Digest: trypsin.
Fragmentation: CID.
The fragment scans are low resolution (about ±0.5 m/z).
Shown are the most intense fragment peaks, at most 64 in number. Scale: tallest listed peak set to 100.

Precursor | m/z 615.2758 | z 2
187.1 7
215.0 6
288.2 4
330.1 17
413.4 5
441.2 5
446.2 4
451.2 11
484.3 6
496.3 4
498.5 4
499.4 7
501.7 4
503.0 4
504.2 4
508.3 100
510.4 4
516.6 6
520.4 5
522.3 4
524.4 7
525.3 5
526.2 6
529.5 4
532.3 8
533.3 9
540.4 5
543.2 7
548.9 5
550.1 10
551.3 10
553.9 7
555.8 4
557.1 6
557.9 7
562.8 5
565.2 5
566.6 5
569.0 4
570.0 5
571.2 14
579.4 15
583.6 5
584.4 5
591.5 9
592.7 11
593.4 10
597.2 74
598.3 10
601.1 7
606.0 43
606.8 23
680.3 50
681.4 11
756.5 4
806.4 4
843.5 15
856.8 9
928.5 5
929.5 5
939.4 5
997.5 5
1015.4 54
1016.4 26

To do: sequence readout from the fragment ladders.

For the precursor at m/z 615.2758 in charge state 2+, the neutral mass is 1228.537 Da.

Reading from the C-terminal end, the y series starts at water plus a proton (19.018):
y2 288.2: +269.2 = maybe L/I + R; order not shown
y3 451.2: +163.0 = Y
y4 565.2: +114.0 = N
y5 680.3: +115.1 = D
y6 843.5: +163.2 = Y
y8 1015.4: +171.9 = maybe A + T, or D + G; order not shown
MH+ minus the last y ion: 214.1 = maybe D + V, or L/I + T; order not shown

We read the b series from the N-terminus, starting from a proton (1.007):
b2 215.0: +214.0 = maybe D + V, or L/I + T; order not shown
b3 330.1: +115.1 = D
b5 550.1: +220.0 = maybe G + Y; order not shown

Given the precursor mass, the b ion at 330.1 and the y ion at 843.5 break bonds that are 57.0 apart: G

That gives <gap 214.0>DGYDNY<gap 269.2>; these steps do not settle the rest.

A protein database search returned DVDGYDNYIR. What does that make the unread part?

- DV: calculated 214.095, observed 214.0
- IR: calculated 269.185, observed 269.2
Peptide mass: 1228.536 Da (calculated).

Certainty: 0.99
Peak labels: a(2) (187.1), b(2) (215.0), y(2) (288.2), b(3) (330.1), y(3) (451.2), y(8)++ (508.3), b(5)-H2O (532.3), b(5) (550.1), y(9)++ (557.9), y(4) (565.2), p-H2O++ (606.0), y(5) (680.3), y(5) isotope (681.4), y(6) (843.5), y(8)-H2O (997.5), y(8) (1015.4), y(8) isotope (1016.4)